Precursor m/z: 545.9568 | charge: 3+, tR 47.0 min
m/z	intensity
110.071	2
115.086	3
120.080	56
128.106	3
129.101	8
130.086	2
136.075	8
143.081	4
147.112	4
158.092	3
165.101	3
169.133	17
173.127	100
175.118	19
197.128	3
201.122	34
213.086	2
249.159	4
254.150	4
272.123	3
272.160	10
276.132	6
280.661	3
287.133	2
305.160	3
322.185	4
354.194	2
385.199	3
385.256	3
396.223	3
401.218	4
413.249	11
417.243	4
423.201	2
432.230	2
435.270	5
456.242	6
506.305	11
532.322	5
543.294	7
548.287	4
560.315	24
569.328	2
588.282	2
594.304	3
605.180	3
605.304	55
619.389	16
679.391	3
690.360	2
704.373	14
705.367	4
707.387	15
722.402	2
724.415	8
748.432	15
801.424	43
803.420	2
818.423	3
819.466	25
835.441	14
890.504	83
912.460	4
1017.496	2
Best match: KGNIFFQPVGMLER [firm]
PTMs: none; Intensity explained: 47%; Measured neutral mass: 1634.849 Da
Labelled peaks:
120.080	immonium F
605.304	y5
801.424	y7
560.315	b5
175.118	y1
169.133	int(PV-CO)
707.387	b6
835.441	b7
704.373	y6
413.249	b4
543.294	b5-NH3
276.132	int(FQ)
456.242	y8-H2O²⁺
532.322	a5
912.460	y8-NH3
401.218	y7²⁺
548.287	y4
417.243	y3
254.150	int(PVG)
679.391	a6
197.128	int(PV)
158.092	y1-NH3
385.256	a4
280.661	b5²⁺
396.223	b4-NH3
690.360	b6-NH3
287.133	y2-NH3
423.201	int(FFQ)
588.282	y5-NH3
354.194	b6²⁺
Another precursor seems to contribute: TVAAELAIFR, 2+, precursor 545.81. Ions: b2 201.122, b3 272.160, y2 322.185, y3 435.270, y4 506.305, y5 619.389, y6 748.432, y7 819.466, y8 890.504

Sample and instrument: Proteins were digested with trypsin. MS2 spectra: HCD, acquired on Orbitrap Exploris 480.